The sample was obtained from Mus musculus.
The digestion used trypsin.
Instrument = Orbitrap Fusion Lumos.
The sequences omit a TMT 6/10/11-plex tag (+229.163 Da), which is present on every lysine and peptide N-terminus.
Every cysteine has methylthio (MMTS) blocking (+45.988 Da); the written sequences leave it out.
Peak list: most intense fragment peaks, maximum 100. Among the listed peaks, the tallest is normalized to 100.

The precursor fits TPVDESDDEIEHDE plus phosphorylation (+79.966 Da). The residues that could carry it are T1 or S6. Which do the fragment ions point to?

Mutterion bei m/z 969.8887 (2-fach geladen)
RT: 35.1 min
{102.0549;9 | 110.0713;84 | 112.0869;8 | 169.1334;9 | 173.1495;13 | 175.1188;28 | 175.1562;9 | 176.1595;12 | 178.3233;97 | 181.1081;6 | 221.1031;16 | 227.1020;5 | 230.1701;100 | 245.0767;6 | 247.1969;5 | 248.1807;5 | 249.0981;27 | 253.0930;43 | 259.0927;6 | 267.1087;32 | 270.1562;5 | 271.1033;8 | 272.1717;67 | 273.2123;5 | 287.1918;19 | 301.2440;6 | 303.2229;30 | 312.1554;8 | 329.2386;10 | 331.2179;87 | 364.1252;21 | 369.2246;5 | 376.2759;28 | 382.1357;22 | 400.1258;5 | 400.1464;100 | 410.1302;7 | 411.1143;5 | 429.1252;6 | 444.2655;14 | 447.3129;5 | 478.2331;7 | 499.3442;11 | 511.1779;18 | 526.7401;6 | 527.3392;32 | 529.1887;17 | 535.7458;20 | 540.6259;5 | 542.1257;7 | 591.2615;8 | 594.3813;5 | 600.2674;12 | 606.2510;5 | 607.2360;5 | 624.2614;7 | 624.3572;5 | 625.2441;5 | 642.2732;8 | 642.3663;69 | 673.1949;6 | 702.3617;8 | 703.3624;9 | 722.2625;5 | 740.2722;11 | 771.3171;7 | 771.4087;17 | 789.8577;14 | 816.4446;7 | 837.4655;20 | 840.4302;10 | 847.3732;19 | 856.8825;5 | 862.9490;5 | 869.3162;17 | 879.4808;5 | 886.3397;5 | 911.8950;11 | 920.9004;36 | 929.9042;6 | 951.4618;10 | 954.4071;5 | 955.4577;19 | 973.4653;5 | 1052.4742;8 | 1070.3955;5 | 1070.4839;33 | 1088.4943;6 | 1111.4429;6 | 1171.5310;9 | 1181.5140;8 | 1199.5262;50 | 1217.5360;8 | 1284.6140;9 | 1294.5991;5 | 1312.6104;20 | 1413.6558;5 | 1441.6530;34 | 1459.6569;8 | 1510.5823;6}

It sits on S6: TPVDES(+79.97)DDEIEHDE. Looking at b1 at 331.2179, b3 at 527.3392 and b4 at 642.3663, the match is with S6, not with T1.

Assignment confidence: 99%
Fragment ions: 230.1701 tag ion | 400.1464 y3 | 331.2179 b1 | 110.0713 Imm-H | 642.3663 b4 | 1199.5262 b9-H3PO4 | 253.0930 internal HD | 920.9004 precursor-H3PO4^2+ | 1441.6530 b11-H3PO4 | 1070.4839 b8-H3PO4 | 267.1087 internal EH | 527.3392 b3 | 303.2229 a1 | 249.0981 internal EH-H2O | 382.1357 y3-H2O | 1312.6104 b10-H3PO4 | 955.4577 b7-H3PO4 | 847.3732 b13-H3PO4^2+ | 511.1779 y4-H2O | 529.1887 y4 | 771.4087 b5 | 789.8577 b12-H3PO4^2+ | 499.3442 a3 | 840.4302 b6-H3PO4 | 102.0549 Imm-E | 312.1554 internal PVD | 642.2732 y5 | 771.3171 y6 | 624.2614 y5-H2O | 245.0767 y2-H2O | 1510.5823 y13-H3PO4 | 886.3397 y7 | 1070.3955 y9-H3PO4 | 624.3572 b4-H2O